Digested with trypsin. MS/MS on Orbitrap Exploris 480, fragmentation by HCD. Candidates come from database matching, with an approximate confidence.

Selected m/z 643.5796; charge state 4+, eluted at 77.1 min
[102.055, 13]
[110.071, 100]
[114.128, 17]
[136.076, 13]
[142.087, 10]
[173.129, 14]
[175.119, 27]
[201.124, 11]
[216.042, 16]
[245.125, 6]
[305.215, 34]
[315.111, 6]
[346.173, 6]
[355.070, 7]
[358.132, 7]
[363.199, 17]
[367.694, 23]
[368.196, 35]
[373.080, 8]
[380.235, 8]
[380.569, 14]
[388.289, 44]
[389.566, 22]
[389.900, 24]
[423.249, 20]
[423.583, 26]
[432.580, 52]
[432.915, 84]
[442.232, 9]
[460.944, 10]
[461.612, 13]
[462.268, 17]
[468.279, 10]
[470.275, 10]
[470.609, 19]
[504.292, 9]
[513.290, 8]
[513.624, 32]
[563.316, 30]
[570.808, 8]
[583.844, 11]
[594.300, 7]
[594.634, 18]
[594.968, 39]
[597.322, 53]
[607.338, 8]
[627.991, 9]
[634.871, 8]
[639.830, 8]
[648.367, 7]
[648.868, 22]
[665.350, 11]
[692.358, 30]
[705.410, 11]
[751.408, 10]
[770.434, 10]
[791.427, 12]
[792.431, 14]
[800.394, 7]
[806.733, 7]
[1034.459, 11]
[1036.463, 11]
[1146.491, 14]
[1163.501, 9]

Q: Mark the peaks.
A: 175.119 is y1 +R, 363.199 is y3 +TS, 462.268 is y4 +V, 563.316 is y5 +T, 692.358 is y6 +E, 791.427 is y7 +V, 1034.459 is y8 +Y(ph), 1163.501 is y9 +E, 468.279 is b1 +(tmtpro)-Y, 597.322 is b2 +E, 367.694 is b3(2+) +H, 583.844 is b4(2+) +K(tmtpro), 389.566 is b4(3+), 648.367 is b5(2+) +E, 432.580 is b5(3+), 470.275 is b6(3+) +I, 513.290 is b7(3+) +E, 594.300 is b8(3+) +Y(ph), 245.125 is y2-NH3, 346.173 is y3-NH3, 173.129 is int(TV-CO), 201.124 is int(TV), 355.070 is int(EY(ph)-H2O), 373.080 is int(EY(ph)), 102.055 is Imm-E, 110.071 is Imm-H, 136.076 is Imm-Y, 216.042 is Imm-Y(ph), 305.215 is intact tag, 389.900 is b4(3+) 13C

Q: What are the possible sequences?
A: (tmtpro)-YEHK(tmtpro)EIEY(ph)VETVTSR
Reliability: 0.99
Runners-up: none in contention